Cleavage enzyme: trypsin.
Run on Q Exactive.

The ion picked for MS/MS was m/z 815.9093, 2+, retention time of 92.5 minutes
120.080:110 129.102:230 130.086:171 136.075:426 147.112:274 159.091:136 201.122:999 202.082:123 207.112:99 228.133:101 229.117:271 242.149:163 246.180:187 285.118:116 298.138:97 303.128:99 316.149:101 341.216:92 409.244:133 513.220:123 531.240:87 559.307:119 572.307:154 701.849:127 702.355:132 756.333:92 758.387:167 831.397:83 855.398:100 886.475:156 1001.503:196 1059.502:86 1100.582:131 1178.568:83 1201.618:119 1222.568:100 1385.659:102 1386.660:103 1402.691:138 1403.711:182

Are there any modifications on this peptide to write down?
The answer is no.

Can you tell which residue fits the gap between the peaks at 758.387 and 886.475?
The spacing comes out at 128.088. That corresponds to lysine (K), residue mass 128.095.

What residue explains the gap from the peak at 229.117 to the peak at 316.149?
The step is 87.032; serine (S) has residue mass 87.032 and matches it.

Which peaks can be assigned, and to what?
129.102 -> y1-H2O, 130.086 -> y1-NH3, 136.075 -> immonium Y, 147.112 -> y1, 159.091 -> immonium W, 201.122 -> a2, 202.082 -> SN internal, 229.117 -> b2, 246.180 -> y2, 285.118 -> SNT-H2O internal, 298.138 -> b3-H2O, 303.128 -> SNT internal, 316.149 -> b3, 409.244 -> y3, 531.240 -> b5, 572.307 -> y4, 701.849 -> y11++, 702.355 -> y11++ isotope, 758.387 -> y5, 886.475 -> y6, 1001.503 -> y7, 1059.502 -> b9, 1100.582 -> y8, 1201.618 -> y9, 1222.568 -> b10, 1402.691 -> y11

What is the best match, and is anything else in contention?
DISNTVDKWYYVK
Estimated confidence: secure

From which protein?
Inorganic pyrophosphatase (MEDL_43869, A0A8S3TC42), residues 291 to 303.

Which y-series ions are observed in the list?
y1, y2, y3, y4, y5, y6, y7, y8, y9 and y11.

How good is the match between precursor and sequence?
The theoretical m/z is 815.9092, which gives an error of +0.1 ppm.

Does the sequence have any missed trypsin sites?
1: after K8.